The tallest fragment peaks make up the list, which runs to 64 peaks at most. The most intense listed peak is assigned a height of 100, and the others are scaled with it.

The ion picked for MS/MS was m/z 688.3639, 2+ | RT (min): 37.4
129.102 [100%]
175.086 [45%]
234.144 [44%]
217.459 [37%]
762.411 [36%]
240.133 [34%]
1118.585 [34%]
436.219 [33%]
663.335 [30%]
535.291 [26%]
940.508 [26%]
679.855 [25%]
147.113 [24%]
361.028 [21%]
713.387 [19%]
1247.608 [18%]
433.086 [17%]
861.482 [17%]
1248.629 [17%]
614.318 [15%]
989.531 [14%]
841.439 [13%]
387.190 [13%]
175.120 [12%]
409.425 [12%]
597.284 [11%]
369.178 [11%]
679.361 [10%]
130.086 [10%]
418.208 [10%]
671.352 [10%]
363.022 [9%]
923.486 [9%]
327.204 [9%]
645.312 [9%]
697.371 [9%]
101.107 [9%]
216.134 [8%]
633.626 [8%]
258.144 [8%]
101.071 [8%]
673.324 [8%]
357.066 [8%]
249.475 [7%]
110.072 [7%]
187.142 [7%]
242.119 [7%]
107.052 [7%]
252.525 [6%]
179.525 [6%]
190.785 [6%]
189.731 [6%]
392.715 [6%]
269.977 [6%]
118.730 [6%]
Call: KEEQVVQVW[Oxidation]SK (90%)
Formula: C61H98N16O20
Error: -0.8 ppm
Matched intensity: 68%
Cleavages seen: 10 of 10
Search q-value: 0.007
From protein: Protein PRRC2C (Prrc2c, Q3TLH4)
Location: 1674-1684
Taxon: Mus musculus
Precursor neutral mass: 1374.713 Da
Residues whose order the peaks leave open: none
Fragment ions:
Q immonium: 101.071
a1: 101.107
y1-H2O: 129.102
y1-NH3: 130.086
y1: 147.113
y2-H2O: 216.134
y2: 234.144
b2-H2O: 240.133
b2: 258.144
int QVV: 327.204
b3-H2O: 369.178
b3: 387.190
y3-H2O: 418.208
y3: 436.219
y4: 535.291
b5-NH3: 597.284
b5: 614.318
y5: 663.335
parent-H2O++: 679.361
parent-NH3++: 679.855
b6: 713.387
y6: 762.411
b7: 841.439
y7: 861.482
b8-NH3: 923.486
b8: 940.508
y8: 989.531
y9: 1118.585
y10: 1247.608

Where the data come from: The sample material stems from Mus musculus. Experimental condition: strain: NRAS-mutated mouse melanoma cells; material: cultured melanoma cells; medium: HAM F-12 with 10% fetal bovine serum; extract: anti-ARAF immunoprecipitation, on-bead tryptic digest. Proteolysis was carried out with trypsin. Tandem mass spectra were obtained on Q Exactive HF-X by means of HCD fragmentation.